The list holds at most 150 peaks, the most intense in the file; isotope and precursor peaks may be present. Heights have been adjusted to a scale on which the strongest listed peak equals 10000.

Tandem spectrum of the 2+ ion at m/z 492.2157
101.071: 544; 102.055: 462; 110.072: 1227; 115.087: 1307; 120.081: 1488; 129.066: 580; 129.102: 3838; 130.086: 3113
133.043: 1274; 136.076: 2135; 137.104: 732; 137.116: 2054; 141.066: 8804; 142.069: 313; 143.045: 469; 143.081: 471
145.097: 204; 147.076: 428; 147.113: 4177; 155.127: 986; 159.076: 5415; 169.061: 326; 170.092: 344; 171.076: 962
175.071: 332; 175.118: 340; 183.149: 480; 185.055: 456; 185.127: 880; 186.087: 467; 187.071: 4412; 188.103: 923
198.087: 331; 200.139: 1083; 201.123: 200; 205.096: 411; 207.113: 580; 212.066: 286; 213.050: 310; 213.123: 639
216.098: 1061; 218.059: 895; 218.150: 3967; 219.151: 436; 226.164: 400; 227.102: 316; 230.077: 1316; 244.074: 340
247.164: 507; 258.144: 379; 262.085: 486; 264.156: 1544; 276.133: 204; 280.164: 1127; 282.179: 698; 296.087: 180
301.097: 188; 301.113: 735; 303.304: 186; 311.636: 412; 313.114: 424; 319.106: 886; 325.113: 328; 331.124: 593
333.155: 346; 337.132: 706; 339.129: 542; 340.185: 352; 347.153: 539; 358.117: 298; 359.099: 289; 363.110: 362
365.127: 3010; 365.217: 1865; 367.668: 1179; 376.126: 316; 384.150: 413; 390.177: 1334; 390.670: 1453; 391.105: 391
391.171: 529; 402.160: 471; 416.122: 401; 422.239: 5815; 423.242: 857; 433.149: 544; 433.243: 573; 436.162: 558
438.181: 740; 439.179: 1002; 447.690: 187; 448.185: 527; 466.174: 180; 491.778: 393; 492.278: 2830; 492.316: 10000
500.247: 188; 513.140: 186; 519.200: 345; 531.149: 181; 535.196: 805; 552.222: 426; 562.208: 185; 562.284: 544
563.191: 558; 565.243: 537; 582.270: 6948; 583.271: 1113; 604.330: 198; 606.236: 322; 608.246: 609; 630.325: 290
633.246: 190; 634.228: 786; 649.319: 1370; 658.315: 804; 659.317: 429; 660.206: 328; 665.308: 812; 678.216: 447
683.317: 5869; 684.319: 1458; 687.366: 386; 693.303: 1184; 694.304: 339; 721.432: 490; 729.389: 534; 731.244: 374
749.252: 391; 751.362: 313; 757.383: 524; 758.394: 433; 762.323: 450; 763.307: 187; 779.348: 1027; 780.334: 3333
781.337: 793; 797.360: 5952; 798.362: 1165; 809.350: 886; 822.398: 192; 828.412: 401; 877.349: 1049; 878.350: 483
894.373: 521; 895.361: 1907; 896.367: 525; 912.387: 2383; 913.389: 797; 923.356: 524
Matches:
* ADNTC(cam)GFAK 99%
PTMs: carbamidomethylation on C5
Elemental formula: C40H62N12O15S
Theoretical neutral mass: 982.4178 Da
Mass error: -1.0 ppm
Matched intensity: 57%
Protein: DNA-binding protein SMUBP-2 (IGHMBP2, P38935)
Protein positions: 893-901
Precursor neutral mass: 982.417 Da
Labelled peaks:
mz,ion
120.081,Imm-F
129.102,y1-H2O
130.086,y1-NH3
133.043,Imm-C(cam)
147.113,y1
159.076,a2
169.061,b2-H2O
187.071,b2
188.103,internal NT-CO
198.087,internal NT-H2O
200.139,y2-H2O
201.123,y2-NH3
205.096,internal GF
216.098,internal NT
218.059,internal C(cam)G
218.150,y2
219.151,y2 isotope
230.077,internal DN
244.074,internal TC(cam)-H2O
262.085,internal TC(cam)
276.133,internal GFA
301.097,internal TC(cam)G-H2O
301.113,b3
313.114,internal DNT-H2O
319.106,internal TC(cam)G
331.124,internal DNT
333.155,y6-H2O++
358.117,internal NTC(cam)-H2O
365.127,internal C(cam)GF
365.217,y3
376.126,internal NTC(cam)
384.150,b4-H2O
390.177,y7-H2O++
390.670,y7-NH3++
391.171,y7-NH3++ isotope
402.160,b4
422.239,y4
423.242,y4 isotope
433.149,internal NTC(cam)G
436.162,internal C(cam)GFA
447.690,y8-H2O++
448.185,y8-NH3++
466.174,internal TC(cam)GF
565.243,y5-NH3
582.270,y5
583.271,y5 isotope
665.308,y6-H2O
683.317,y6
684.319,y6 isotope
749.252,b7-NH3
779.348,y7-H2O
780.334,y7-NH3
781.337,y7-NH3 isotope
797.360,y7
798.362,y7 isotope
894.373,y8-H2O
895.361,y8-NH3
896.367,y8-NH3 isotope
912.387,y8
913.389,y8 isotope

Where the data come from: The sample was prepared from Homo sapiens. The sample: strain: HEK293; material: cells; extract: total proteome; method: SILAC labelling; fraction: 08. Protease used: trypsin. Fragmentation was carried out by HCD.